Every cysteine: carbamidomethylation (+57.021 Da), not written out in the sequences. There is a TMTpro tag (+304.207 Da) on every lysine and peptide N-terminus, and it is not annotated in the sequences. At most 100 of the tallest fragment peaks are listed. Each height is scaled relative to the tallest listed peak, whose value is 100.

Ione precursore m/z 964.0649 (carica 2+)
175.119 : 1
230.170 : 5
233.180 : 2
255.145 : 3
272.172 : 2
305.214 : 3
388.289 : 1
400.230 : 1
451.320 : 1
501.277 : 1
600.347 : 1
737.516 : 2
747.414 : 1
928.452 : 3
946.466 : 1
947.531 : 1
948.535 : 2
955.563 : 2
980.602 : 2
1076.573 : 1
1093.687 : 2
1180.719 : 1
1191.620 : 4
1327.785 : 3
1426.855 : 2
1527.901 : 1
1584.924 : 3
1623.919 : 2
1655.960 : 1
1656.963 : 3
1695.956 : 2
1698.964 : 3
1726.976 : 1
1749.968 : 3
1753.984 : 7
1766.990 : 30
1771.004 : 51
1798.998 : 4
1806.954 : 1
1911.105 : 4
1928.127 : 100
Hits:
1. KNELSFVTGAPR - 90%
PTMs: only the fixed ones
Elemental formula: C74[13C]14H145N19[15N]4O24
Theoretical neutral mass: 1926.1184 Da
Mass error: -1.6 ppm
Explained intensity: 12%
Bonds covered: 11 of 11
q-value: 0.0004
Fragment assignments: y1 = 175.119, y2-NH3 = 255.145, y2 = 272.172, tag ion = 305.214, y4 = 400.230, y5 = 501.277, y6 = 600.347, b1 = 737.516, y7 = 747.414, y9 = 947.531, b3 = 980.602, y10 = 1076.573, b4 = 1093.687, b5 = 1180.719, b6 = 1327.785, b7 = 1426.855, b8 = 1527.901, b9 = 1584.924, b10 = 1655.960

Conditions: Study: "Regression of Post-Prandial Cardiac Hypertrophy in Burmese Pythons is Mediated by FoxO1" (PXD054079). Organism(s): Python bivittatus. Recorded for this sample: material: heart ventricle tissue; mixed: pooled feeding timepoints (TMT multiplex). Proteins were cut into peptides with trypsin. Instrument | Q Exactive HF-X. Where isotope peaks gave a fragment's charge, it was converted to its singly charged m/z.